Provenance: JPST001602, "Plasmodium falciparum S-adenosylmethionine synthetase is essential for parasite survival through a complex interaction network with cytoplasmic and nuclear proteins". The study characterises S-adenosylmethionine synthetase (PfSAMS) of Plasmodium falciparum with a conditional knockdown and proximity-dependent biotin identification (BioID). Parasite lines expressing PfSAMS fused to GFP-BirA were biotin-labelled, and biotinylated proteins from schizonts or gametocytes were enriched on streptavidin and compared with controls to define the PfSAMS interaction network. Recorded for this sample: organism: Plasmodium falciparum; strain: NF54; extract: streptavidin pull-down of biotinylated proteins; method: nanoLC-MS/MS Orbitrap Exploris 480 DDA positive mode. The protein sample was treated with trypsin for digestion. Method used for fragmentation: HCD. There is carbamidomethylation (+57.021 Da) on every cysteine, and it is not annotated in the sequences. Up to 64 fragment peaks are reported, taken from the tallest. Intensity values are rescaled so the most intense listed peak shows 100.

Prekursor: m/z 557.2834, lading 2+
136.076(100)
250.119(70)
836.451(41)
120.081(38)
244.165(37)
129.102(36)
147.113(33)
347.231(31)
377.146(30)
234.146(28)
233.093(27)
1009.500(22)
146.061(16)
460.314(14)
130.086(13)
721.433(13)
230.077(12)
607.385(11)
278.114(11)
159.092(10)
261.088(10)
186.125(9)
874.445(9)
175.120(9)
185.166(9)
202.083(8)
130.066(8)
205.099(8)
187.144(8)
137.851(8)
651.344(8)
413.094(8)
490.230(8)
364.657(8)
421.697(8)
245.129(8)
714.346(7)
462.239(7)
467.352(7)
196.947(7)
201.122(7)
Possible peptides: {"NYDNFILSK": "firm"}
Modifications: none | Elemental formula: C51H76N12O16 | Theoretical neutral mass: 1112.5502 Da | Intensity explained: 67% | Bonds covered: 7 of 8 | Observed mass: 1112.552 Da | Residues whose order the peaks leave open: N1-Y2
Assignments: 120.081 immonium F | 129.102 y1-H2O | 130.086 y1-NH3 | 136.076 immonium Y | 147.113 y1 | 201.122 LS internal | 202.083 DN-CO internal | 230.077 DN internal | 234.146 y2 | 250.119 a2 | 261.088 b2-NH3 | 278.114 b2 | 347.231 y3 | 377.146 DNF internal | 460.314 y4 | 490.230 DNFI internal | 607.385 y5 | 721.433 y6 | 836.451 y7